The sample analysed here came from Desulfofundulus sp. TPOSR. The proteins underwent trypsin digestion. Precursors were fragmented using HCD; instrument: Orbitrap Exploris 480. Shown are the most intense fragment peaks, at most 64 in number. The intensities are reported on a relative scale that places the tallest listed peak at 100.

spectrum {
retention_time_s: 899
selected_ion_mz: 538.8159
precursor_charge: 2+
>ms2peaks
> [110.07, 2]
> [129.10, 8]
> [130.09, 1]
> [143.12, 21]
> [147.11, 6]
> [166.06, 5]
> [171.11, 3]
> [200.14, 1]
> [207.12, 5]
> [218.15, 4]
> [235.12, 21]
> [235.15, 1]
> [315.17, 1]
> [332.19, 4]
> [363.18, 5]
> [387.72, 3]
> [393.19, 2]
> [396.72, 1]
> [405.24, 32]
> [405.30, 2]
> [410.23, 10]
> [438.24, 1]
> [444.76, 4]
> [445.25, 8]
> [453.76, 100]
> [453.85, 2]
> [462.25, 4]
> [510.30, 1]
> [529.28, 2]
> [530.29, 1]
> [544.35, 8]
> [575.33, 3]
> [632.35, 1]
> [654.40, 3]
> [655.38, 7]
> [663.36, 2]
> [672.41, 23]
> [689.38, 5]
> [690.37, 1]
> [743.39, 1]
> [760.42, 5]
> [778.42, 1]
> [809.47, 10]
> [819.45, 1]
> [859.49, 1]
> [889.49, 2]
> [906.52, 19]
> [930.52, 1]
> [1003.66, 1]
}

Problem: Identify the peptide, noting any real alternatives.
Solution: GIPHQVLNAK
P(correct): 99%

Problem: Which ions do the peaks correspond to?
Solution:
453.76,y8^2+
405.24,y7^2+
672.41,y6
143.12,a2
235.12,int PH
906.52,y8
809.47,y7
129.10,y1-H2O
445.25,y8-NH3^2+
544.35,y5
655.38,y6-NH3
147.11,y1
363.18,int PHQ
207.12,int PH-CO
332.19,y3
218.15,y2
462.25,int PHQV
575.33,int PHQVL
171.11,b2
110.07,imm H
889.49,y8-NH3
130.09,y1-NH3
632.35,b6
315.17,y3-NH3
859.49,b8
510.30,y9^2+
396.72,y7-NH3^2+
200.14,y2-H2O
930.52,b9

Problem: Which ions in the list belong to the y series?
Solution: y1, y2, y3, y5, y6, y7, y8 and y9.